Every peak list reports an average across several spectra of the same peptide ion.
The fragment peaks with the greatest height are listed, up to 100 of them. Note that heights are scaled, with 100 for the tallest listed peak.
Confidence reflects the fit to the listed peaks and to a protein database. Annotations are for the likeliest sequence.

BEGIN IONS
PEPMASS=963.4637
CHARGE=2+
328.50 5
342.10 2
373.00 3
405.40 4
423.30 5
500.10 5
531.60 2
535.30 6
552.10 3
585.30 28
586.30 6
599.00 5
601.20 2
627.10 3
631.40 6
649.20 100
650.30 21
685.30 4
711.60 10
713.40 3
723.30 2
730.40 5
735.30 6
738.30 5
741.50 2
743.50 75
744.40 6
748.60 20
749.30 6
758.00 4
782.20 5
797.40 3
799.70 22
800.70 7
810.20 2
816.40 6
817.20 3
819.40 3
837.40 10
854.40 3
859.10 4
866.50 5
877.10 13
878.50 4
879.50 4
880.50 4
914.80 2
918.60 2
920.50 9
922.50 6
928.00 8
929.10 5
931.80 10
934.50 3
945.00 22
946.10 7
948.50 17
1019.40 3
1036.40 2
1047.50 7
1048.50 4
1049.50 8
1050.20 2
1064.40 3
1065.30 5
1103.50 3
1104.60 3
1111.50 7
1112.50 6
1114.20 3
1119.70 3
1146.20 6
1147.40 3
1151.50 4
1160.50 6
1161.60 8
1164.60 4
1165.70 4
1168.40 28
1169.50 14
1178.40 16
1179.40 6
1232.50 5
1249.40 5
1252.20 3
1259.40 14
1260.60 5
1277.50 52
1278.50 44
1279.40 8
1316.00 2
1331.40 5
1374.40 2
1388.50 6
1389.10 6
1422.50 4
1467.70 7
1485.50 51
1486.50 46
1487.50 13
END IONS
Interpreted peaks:
y(4)+: 552.10
y(5)+: 649.20
y(7)+: 877.10
y(8)+: 948.50
y(9)+: 1111.50
y(10)+: 1168.40
y(11)+: 1331.40
y(12)+: 1388.50
y(13)+: 1485.50
y(13)++: 743.50
y(14)++: 799.70
b(10)+: 1049.50
b(11)+: 1178.40
b(12)+: 1277.50
b(8)-H2O+: 797.40
b(11)-H2O+: 1160.50
b(12)-H2O+: 1259.40
y(5)+ 13C: 650.30
y(10)+ 13C: 1169.50
b(11)+ 13C: 1179.40
b(12)-H2O+ 13C: 1260.60
b(12)+ 13C: 1278.50
y(13)+ 13C: 1486.50
Suggested sequence: LVDLPGYGYAEVPEEM[Oxidation]K, confident, 99%
Elemental formula: C87H132N18O29S
Monoisotopic mass: 1924.9128 Da
Share of listed intensity explained: 57%
From protein: Probable GTP-binding protein EngB (engB, P0A6P7)
Residues: 76-92
Protein's organism: Escherichia coli
Order not shown by the fragments: L1-D3, E14-K17

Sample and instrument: Derived from Escherichia coli. The technique used to fragment the peptides was CID. Fragment masses are of low resolution, good to about 0.5 m/z.